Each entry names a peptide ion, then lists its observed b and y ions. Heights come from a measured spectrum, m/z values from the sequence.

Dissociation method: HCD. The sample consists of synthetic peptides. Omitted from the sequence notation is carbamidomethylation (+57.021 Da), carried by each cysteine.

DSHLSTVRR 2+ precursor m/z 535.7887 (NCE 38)
175.1190:100.0 = y1
340.1252:30.1 = b3
434.7592:10.9 = y7 2+
453.2092:4.5 = b4
478.2752:47.7 = y8 2+
618.3682:16.7 = y5
731.4523:16.0 = y6

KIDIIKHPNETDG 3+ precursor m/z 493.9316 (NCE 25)
191.0663:59.6 = y2
242.1863:2.9 = b2
292.1139:8.5 = y3
292.1943:0.7 = b5 2+
357.2133:6.6 = b3
421.1565:0.9 = y4
424.7713:20.8 = b7 2+
470.2973:7.6 = b4
530.3191:9.8 = b9 2+
562.2908:4.6 = y10 2+
583.3813:7.5 = b5
594.8404:38.9 = b10 2+
619.8042:10.1 = y11 2+
632.2522:12.6 = y6
645.3643:92.7 = b11 2+
676.3463:15.9 = y12 2+
702.8777:100.0 = b12 2+
711.4763:4.4 = b6
769.3111:1.8 = y7
848.5353:1.5 = b7
897.4061:2.0 = y8

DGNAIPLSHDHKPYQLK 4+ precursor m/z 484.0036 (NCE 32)
147.1128:8.9 = y1
173.0557:17.5 = b2
260.1969:6.8 = y2
287.0986:20.3 = b3
324.6894:11.6 = y5 2+
358.1357:13.4 = b4
388.2554:4.0 = y3
388.7369:4.2 = y6 2+
418.2193:2.0 = y10 3+
455.9140:1.8 = y11 3+
457.2664:30.4 = y7 2+
471.2198:1.9 = b5
488.2649:78.1 = y12 3+
514.7798:1.9 = y8 2+
525.9596:2.6 = y13 3+
551.3188:2.6 = y4
583.3093:10.2 = y9 2+
626.8253:46.3 = y10 2+
648.3715:59.5 = y5
683.3673:30.6 = y11 2+
731.8937:100.0 = y12 2+
776.4665:8.0 = y6
788.4357:3.3 = y13 2+
823.9543:0.7 = y14 2+
913.5254:9.2 = y7
1028.5524:5.0 = y8
1165.6113:1.1 = y9
1252.6433:1.3 = y10

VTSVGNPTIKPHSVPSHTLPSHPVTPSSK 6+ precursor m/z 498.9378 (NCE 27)
147.1128:8.4 = y1
161.0921:18.0 = y3 2+
201.1234:52.2 = b2
234.1448:4.6 = y2
288.1554:4.2 = b3
321.1768:1.9 = y3
358.2029:100.0 = y7 2+
418.2296:19.4 = y4
426.7323:7.5 = y8 2+
444.2453:3.6 = b5
463.2491:10.2 = y13 3+
470.2484:5.0 = y9 2+
492.2598:5.7 = y14 3+
499.2875:83.5 = b10 2+
518.7747:51.1 = y10 2+
519.2773:56.6 = y5
524.6107:53.4 = y15 3+
557.6335:5.3 = y16 3+
558.2882:6.7 = b6
575.3168:37.3 = y11 2+
580.3127:6.0 = b17 3+
586.6442:3.0 = y17 3+
618.3457:11.2 = y6
625.8406:16.2 = y12 2+
632.3305:11.3 = y18 3+
655.3409:5.8 = b7
664.6815:34.8 = y19 3+
694.3701:4.6 = y13 2+
707.3798:6.9 = y20 3+
715.3985:50.3 = y7
737.8860:4.8 = y14 2+
745.0745:5.7 = y21 3+
756.3887:3.5 = b8
778.7570:6.3 = y22 3+
786.4125:41.2 = y15 2+
811.1079:27.9 = y23 3+
835.9467:2.8 = y16 2+
868.1294:2.7 = y25 3+
869.4727:2.6 = b9
879.4626:5.9 = y17 2+
996.5185:5.1 = y19 2+
1036.5422:17.6 = y10

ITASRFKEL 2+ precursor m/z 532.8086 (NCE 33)
132.1019:6.9 = y1
215.1390:21.2 = b2
261.1445:2.4 = y2
389.2395:1.9 = y3
390.2242:0.6 = y6 2+
402.7400:1.9 = b7 2+
425.7427:6.7 = y7 2+
467.2613:24.7 = b8 2+
476.2665:37.6 = y8 2+
529.3093:3.7 = b5
536.3079:1.5 = y4
676.3777:2.6 = b6
692.4090:6.3 = y5
779.4410:19.3 = y6
804.4727:24.9 = b7
850.4781:94.5 = y7
933.5153:10.7 = b8
951.5258:100.0 = y8